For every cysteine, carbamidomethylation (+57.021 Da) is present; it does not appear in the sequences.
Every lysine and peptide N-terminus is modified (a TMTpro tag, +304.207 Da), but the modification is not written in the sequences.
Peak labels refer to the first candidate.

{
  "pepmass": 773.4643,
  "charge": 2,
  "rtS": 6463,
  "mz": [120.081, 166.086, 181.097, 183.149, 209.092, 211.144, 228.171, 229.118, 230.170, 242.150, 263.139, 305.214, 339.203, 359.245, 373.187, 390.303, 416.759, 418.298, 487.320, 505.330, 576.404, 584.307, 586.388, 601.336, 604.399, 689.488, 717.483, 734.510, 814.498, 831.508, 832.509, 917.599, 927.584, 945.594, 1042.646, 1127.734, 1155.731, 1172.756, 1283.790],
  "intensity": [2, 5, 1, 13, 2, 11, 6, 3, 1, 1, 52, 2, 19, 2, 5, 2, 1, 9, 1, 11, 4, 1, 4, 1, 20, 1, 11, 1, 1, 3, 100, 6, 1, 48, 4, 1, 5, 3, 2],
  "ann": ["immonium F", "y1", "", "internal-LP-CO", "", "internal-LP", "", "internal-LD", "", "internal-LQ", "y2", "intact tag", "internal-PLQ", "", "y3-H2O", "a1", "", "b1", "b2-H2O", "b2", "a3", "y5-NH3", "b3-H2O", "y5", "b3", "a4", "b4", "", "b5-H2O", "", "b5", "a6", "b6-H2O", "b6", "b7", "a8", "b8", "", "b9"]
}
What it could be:
* LSVLDLPLQPF (99%)
Modifications: only the fixed ones
Precursor error: +0.1 ppm
Backbone bonds with an ion: 10 of 10
Source protein: Synaptotagmin-12 (Syt12, P97610)
Location: 258-268
Species: Rattus norvegicus
Neutral mass: 1544.914 Da
Residues the ladder does not order: none

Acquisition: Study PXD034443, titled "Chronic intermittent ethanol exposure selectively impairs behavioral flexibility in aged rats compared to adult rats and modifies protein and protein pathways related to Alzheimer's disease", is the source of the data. Taxonomy: Rattus norvegicus. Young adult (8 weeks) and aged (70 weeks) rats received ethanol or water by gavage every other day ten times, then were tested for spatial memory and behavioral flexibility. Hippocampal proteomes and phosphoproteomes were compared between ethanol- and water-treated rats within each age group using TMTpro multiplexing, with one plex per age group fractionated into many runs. Sample conditions: material: hippocampus; time: young adult (8 weeks old at start); tmt mix: ethanol gavage and water gavage rats; fraction: 14. Digestion was done with trypsin. MS instrument: Q Exactive HF.